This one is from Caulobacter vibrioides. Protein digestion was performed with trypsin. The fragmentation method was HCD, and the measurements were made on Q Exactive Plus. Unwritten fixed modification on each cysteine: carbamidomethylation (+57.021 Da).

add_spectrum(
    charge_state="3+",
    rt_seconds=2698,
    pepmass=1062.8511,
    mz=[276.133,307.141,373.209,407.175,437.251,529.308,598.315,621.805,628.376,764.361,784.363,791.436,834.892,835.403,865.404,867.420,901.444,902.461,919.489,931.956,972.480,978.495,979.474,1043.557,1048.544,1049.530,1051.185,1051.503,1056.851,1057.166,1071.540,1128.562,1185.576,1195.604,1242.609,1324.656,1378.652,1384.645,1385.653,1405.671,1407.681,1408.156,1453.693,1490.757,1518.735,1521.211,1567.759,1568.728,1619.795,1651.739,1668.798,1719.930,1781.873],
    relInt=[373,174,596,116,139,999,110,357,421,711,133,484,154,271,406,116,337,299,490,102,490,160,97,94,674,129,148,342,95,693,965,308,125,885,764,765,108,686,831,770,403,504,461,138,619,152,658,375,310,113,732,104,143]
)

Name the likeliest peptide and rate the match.
* NGTTLREEAVGGGYLTNEEFEQYVRPEK	99%

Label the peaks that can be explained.
373.21  y3
529.31  y4
598.32  y9++
621.81  b13++
628.38  y5
784.36  y12++
791.44  y6
834.89  y13++
867.42  b17++
901.44  b8
902.46  y7-NH3
919.49  y7
931.96  b18++
972.48  b9
1048.54  y8
1056.85  precursor-H2O+++
1057.17  precursor-NH3+++
1071.54  b10
1128.56  b11
1185.58  b12
1195.60  y9
1242.61  b13
1324.66  y10
1405.67  b14
1407.68  b25++
1453.69  y11
1490.76  a15
1518.74  b15
1567.76  y12
1619.80  b16
1651.74  y13-NH3
1668.80  y13
1781.87  y14